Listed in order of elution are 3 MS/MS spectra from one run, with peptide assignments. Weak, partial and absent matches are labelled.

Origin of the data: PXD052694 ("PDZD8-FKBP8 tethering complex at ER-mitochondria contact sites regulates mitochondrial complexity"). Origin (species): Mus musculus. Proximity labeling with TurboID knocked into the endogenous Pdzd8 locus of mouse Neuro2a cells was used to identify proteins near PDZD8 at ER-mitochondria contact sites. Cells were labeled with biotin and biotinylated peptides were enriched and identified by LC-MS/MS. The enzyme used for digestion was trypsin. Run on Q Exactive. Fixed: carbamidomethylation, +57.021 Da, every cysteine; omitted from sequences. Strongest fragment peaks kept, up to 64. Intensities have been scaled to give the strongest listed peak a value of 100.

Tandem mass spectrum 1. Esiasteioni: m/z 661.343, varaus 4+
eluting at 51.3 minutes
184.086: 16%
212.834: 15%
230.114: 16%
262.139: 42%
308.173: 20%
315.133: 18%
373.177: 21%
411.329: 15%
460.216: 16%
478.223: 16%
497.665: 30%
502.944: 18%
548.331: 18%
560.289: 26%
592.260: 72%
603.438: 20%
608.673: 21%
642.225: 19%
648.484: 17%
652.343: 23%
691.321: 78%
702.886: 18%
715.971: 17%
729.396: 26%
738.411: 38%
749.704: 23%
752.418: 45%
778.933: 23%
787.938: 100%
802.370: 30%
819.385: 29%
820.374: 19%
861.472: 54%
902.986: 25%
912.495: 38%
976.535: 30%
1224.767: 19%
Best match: LGHLVHRKTCTTVAFTQVNSEDK with an M+1 precursor (confidence 95%)
Modified residues: only the fixed ones
Formula: C113H185N35O36S
Monoisotopic mass: 2640.3442 Da
Explained intensity: 55%
Source protein: Large ribosomal subunit protein eL8 (Rpl7a, P12970)
What each peak is: [(230.11, "int TQ"), (262.14, "y2+"), (308.17, "b3+"), (373.18, "y3-H2O+"), (478.22, "y4+"), (592.26, "y5+"), (691.32, "y6+"), (702.89, "b12++"), (752.42, "b13++"), (778.93, "b14-H2O++"), (787.94, "b14++"), (802.37, "y7-NH3+"), (819.39, "y7+"), (861.47, "b15++"), (902.99, "b16-H2O++")]

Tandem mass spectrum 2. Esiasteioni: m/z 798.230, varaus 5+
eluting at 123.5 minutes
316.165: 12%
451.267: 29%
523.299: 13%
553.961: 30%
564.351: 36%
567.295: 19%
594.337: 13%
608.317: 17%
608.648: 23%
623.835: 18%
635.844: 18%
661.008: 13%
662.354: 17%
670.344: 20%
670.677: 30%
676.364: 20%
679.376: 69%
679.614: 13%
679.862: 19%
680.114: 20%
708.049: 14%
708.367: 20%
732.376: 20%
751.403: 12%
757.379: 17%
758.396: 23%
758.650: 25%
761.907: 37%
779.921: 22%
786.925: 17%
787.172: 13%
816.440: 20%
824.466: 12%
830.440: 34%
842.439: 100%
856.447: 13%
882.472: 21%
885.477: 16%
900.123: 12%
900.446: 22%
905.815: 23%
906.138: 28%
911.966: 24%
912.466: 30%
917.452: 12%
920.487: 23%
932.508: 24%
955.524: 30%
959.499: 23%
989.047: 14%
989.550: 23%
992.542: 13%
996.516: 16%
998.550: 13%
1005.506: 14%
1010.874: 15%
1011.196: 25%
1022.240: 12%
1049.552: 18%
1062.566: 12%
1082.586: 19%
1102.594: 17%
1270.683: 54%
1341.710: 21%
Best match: RPNVNLTSNHLLYHYWIAVSHKAPAFLYDIYLR with an M+2 precursor (confidence 99%)
Modified residues: none
Formula: C189H278N50O46
Monoisotopic mass: 3984.0951 Da
Explained intensity: 58%
Source protein: Fatty acyl-CoA reductase 1 (Far1, Q922J9)
What each peak is: [(316.17, "int PAF"), (451.27, "y3+"), (553.96, "b14+++"), (564.35, "y4+"), (567.30, "b10++"), (608.32, "b15+++"), (608.65, "b15+++ isotope"), (623.84, "b11++"), (635.84, "y10++"), (662.35, "y5-NH3+"), (670.34, "b16+++"), (670.68, "b16+++ isotope"), (679.38, "y5+"), (761.91, "b13++"), (830.44, "b14++"), (842.44, "y6+"), (882.47, "b8+"), (905.82, "b23+++"), (911.97, "b15++"), (912.47, "b15++ isotope"), (932.51, "y16++"), (955.52, "y7+"), (989.05, "y17++"), (989.55, "y17++ isotope"), (996.52, "b9+"), (1010.87, "b26+++"), (1102.59, "y8+"), (1270.68, "y10+"), (1341.71, "y11+")]

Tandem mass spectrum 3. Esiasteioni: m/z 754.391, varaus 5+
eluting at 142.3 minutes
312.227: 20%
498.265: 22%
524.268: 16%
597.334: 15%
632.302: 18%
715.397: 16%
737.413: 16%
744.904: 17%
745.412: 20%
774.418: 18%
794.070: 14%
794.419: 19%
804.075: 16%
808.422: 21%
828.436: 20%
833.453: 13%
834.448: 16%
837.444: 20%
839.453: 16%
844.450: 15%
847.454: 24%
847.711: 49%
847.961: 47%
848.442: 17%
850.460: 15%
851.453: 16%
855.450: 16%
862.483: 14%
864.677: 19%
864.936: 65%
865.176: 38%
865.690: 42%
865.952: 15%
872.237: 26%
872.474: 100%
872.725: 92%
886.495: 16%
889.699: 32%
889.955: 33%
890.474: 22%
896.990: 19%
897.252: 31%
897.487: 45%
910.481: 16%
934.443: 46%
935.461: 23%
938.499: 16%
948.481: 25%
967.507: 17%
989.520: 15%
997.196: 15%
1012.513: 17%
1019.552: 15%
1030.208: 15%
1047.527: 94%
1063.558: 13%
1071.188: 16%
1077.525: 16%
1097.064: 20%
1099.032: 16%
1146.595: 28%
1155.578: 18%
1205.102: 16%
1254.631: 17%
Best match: VLVPEHEKDVLEWVACVRSNFLVLCYLHDVK with an M+1 precursor (confidence 65%); else VLVPEHEKDVLEWVACVRSN(+0.98)FLVLCYLHDVK (confidence 25%)
Source protein: Prolyl endopeptidase (Prep, Q9QUR6)
What each peak is (best match): [(312.23, "b3+"), (498.27, "y4+"), (524.27, "b9++"), (774.42, "y6+"), (828.44, "b14-H2O++"), (837.44, "b14++"), (934.44, "y7+"), (1097.06, "y18++"), (1146.60, "b10+"), (1254.63, "b21++")]